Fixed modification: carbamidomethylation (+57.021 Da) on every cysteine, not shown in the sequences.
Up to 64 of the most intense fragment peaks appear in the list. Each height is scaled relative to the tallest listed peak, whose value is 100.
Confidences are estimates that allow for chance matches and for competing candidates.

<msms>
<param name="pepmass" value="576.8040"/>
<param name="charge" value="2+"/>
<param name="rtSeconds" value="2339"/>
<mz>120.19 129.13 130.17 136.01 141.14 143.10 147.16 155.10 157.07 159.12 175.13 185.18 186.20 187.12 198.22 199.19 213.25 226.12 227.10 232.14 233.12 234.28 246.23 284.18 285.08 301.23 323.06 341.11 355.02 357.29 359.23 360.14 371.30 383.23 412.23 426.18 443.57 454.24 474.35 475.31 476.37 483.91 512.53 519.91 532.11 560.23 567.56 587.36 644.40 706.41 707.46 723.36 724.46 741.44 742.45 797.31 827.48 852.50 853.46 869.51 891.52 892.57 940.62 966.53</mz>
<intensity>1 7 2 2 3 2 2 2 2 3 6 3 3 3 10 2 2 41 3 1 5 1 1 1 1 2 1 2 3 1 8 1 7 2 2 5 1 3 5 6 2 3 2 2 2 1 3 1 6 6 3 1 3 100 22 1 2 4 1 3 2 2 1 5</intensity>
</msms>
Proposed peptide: ADPQPGIDAIR
Match probability: 99%
Other contenders: -
Elemental formula: C49H81N15O17
Monoisotopic mass: 1151.5935 Da
Error: -0.0 ppm
Intensity explained: 54%
Cleavages seen: 7 of 10
Protein's organism: Mycolicibacterium smegmatis
Measured neutral mass: 1151.593 Da
Order taken from the database: A1-D2, G6-I7, A9-I10
Fragment assignments:
- y7, 741.44
- y7 13C, 742.45
- y3, 359.23
- y7^2, 371.30
- y1, 175.13
- y6, 644.40
- y9, 966.53
- y4, 474.35
- y8-17, 852.50
- b2, 187.12
- y9^2, 483.91
- a2, 159.12
- y8, 869.51
- y7-17, 724.46
- y3 13C, 360.14
- y8-17 13C, 853.46

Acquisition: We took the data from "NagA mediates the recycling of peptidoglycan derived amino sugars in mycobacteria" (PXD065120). The analysed material came from Mycolicibacterium smegmatis. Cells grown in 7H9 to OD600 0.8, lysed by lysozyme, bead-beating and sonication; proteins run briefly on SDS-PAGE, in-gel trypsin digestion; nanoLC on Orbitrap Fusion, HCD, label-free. Sample details: material: whole cells; medium: Middlebrook 7H9; time: mid-exponential phase (OD600 0.8); genotype: nagA deletion mutant. The protein sample was treated with trypsin for digestion. The measurements were made on Orbitrap Fusion. Low-resolution MS/MS; allow 0.5 m/z on fragment masses.